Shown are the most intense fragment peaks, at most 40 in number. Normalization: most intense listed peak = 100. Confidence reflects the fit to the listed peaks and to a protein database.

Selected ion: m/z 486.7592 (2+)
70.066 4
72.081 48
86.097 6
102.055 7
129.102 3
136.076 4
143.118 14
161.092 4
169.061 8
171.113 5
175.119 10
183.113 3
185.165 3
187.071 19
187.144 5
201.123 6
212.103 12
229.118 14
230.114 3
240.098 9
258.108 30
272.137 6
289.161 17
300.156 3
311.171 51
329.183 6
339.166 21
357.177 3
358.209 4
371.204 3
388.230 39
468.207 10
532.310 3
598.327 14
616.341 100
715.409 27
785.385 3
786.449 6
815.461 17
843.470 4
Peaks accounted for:
  175.119 y1
  289.161 y2
  388.230 y3
  616.341 y5
  715.409 y6
  358.209 y6(2+)
  786.449 y7
  843.470 y8
  187.071 b2
  258.108 b3
  357.177 b4
  272.137 y2-17
  371.204 y3-17
  598.327 y5-18
  169.061 b2-18
  240.098 b3-18
  339.166 b4-18
  468.207 b5-18
  102.055 a1
  230.114 a3
  329.183 a4
  143.118 internal AV-28
  171.113 internal AV
  201.123 internal VE-28
  229.118 internal VE
  300.156 internal AVE
  72.081 V immonium
Proposed peptide: EGAVEVVNR (0.99)
Mods: none
Elemental formula: C40H69N13O15
Calculated mass: 971.5036 Da
Mass error: +0.2 ppm
Explained intensity: 79%
Backbone bonds with an ion: 7 of 8
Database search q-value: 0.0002
Organism: Arabidopsis thaliana
Measured neutral mass: 971.504 Da
Residues whose order the peaks leave open: E5-V6

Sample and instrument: Taxon: Arabidopsis thaliana. Digest: trypsin. Source instrument: Q Exactive HF. Note that fragments of known charge are reported as if singly charged.